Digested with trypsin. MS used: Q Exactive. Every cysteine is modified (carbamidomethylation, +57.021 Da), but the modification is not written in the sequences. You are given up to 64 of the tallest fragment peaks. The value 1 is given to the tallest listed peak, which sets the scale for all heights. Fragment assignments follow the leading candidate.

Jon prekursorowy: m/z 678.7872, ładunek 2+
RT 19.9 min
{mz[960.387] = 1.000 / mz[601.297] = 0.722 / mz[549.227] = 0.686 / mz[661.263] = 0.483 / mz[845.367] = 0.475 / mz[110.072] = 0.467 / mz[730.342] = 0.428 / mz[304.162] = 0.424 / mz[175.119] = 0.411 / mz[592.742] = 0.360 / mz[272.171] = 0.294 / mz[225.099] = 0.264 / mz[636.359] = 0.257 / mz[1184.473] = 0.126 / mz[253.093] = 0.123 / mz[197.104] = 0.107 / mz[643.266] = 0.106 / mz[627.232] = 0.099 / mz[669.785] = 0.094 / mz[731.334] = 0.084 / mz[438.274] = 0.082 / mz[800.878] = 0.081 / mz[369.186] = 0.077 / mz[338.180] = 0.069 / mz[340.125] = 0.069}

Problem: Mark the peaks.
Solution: y(1) (175.12), y(2) (304.16), y(5) (601.30), y(6) (730.34), y(7) (845.37), y(8) (960.39), y(9)++ (549.23), y(10) (1184.47), y(10)++ (592.74), y(11)++ (643.27), b(6) (627.23), precursor-H2O++ (669.79), int. SH-CO (197.10), int. SH (225.10), int. HD (253.09), int. SHD (340.13), immonium H (110.07)

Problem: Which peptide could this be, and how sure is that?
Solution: ATSHDDEPAEER
Estimated probability: 0.99

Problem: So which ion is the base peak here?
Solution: The identity of the m/z 960.387 peak is y(8): the last 8 residues (DDEPAEER), charge 1+.

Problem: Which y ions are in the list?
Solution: y1, y2, y5, y6, y7, y8, y9, y10 and y11.